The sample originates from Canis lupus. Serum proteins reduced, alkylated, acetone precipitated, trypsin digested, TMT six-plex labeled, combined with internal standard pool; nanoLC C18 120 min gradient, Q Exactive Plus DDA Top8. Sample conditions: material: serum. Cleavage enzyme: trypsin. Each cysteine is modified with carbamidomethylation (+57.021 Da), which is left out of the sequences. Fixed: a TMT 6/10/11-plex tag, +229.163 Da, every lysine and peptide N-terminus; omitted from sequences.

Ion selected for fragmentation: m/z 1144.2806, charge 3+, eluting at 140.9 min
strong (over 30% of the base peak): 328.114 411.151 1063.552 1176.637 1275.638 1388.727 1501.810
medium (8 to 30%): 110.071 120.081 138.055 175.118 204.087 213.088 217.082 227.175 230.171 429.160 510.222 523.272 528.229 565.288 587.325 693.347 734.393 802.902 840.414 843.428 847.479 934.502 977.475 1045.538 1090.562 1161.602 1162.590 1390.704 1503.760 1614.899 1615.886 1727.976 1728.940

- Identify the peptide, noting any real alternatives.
  * IEDFLSELPDDTVLLLLNAIHFQGFWR, probability 99%

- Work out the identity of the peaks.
  175.118 -> y1, 565.288 -> y4, 693.347 -> y5, 840.414 -> y6, 977.475 -> y7, 1090.562 -> y8, 1161.602 -> y9, 1275.638 -> y10, 1501.810 -> y12, 1614.899 -> y13, 1727.976 -> y14, 587.325 -> b3, 734.393 -> b4, 847.479 -> b5, 934.502 -> b6, 1063.552 -> b7, 1176.637 -> b8, 1388.727 -> b10, 1045.538 -> b7-18, 213.088 -> PD internal, 217.082 -> SE internal, 227.175 -> LL internal, 328.114 -> PDD internal, 429.160 -> PDDT internal, 528.229 -> PDDTV internal, 110.071 -> imm(H), 120.081 -> imm(F), 230.171 -> whole tag

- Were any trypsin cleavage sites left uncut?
  The peptide contains none.

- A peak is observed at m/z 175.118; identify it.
  m/z 175.118 = y1; the last residue (R), charge 1+.

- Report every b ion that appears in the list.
  b3, b4, b5, b6, b7, b8 and b10.